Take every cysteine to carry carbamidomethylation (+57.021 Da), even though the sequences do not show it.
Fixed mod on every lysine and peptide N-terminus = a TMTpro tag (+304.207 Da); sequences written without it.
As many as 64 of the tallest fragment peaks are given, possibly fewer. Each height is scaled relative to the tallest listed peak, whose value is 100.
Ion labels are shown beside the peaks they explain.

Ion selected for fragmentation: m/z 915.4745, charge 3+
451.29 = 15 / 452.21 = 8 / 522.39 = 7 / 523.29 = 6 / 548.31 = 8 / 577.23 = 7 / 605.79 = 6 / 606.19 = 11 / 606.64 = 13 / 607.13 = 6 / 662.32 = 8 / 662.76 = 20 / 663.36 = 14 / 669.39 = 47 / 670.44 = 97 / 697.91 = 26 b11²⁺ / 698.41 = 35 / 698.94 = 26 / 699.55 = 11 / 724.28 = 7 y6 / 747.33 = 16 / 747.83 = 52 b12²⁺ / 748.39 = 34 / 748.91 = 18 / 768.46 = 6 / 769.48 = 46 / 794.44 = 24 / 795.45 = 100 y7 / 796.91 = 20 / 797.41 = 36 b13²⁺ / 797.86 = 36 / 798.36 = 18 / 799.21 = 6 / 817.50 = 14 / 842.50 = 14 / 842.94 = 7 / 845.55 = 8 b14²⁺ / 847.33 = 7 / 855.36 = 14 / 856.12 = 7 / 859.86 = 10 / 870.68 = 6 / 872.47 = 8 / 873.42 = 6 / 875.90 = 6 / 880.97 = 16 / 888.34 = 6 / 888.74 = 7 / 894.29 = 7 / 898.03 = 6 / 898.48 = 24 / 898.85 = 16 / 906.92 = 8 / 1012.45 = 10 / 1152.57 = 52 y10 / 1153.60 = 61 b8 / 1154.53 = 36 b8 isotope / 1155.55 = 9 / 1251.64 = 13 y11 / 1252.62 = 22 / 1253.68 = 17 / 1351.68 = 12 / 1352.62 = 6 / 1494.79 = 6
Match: SNLGM[+15.9949]AMQGLAVVPLFAGYDVDR [likely, 75%]; SNLGMAM[+15.9949]QGLAVVPLFAGYDVDR [unlikely, 15%]
From protein: Proteasome subunit beta (prcB, A0A291Q4S4)
Location: 119-141
Species: Streptomyces formicae

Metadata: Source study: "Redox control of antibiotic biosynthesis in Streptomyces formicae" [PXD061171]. The sample was prepared from Streptomyces formicae. Experimental condition: material: whole-cell biomass; medium: SFM agar; time: 5 days growth. Protein digestion was performed with trypsin. Instrument used: Orbitrap Eclipse. Fragmentation used: CID. Fragment tolerance: 0.5 m/z.